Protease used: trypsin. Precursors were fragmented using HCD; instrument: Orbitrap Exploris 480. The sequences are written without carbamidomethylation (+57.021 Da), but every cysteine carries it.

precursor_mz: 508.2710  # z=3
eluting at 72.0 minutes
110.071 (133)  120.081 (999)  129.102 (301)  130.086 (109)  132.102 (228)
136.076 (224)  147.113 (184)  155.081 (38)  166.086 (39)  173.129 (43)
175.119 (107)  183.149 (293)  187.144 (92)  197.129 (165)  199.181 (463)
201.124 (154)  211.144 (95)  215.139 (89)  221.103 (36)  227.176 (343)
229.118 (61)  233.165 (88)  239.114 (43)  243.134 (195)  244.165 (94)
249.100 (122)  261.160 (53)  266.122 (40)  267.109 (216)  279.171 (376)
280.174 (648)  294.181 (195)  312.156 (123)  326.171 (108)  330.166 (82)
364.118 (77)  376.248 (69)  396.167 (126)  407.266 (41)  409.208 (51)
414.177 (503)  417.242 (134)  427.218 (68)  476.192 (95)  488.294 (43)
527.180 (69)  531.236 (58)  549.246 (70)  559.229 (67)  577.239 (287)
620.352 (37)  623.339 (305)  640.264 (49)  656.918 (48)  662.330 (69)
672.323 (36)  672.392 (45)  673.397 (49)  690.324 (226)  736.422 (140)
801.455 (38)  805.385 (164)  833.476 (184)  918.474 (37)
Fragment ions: 147.11 (y1+), 294.18 (y2+), 407.27 (y3+), 623.34 (y5+), 736.42 (y6+), 833.48 (y7+), 417.24 (y7++), 267.11 (b2+), 414.18 (b3+), 577.24 (b4+), 690.32 (b5+), 129.10 (y1-H2O+), 130.09 (y1-NH3+), 249.10 (b2-H2O+), 396.17 (b3-H2O+), 559.23 (b4-H2O+), 239.11 (a2+), 549.25 (a4+), 662.33 (a5+), 183.15 (int. LP-CO), 187.14 (int. TL-CO), 197.13 (int. TL-H2O), 201.12 (int. ID-CO), 211.14 (int. LP), 215.14 (int. TL), 229.12 (int. ID), 233.17 (int. LF-CO), 261.16 (int. LF), 312.16 (int. IDT-H2O), 326.17 (int. PID), 330.17 (int. IDT), 427.22 (int. PIDT), 110.07 (imm H), 120.08 (imm F), 136.08 (imm Y)
Interpretation: EHFYLPIDTLFK 99%
Modifications: none; Chemical formula: C75H107N15O19; Measured neutral mass: 1521.791 Da; Order not fixed by the main ion series: E1-H2, D8-T9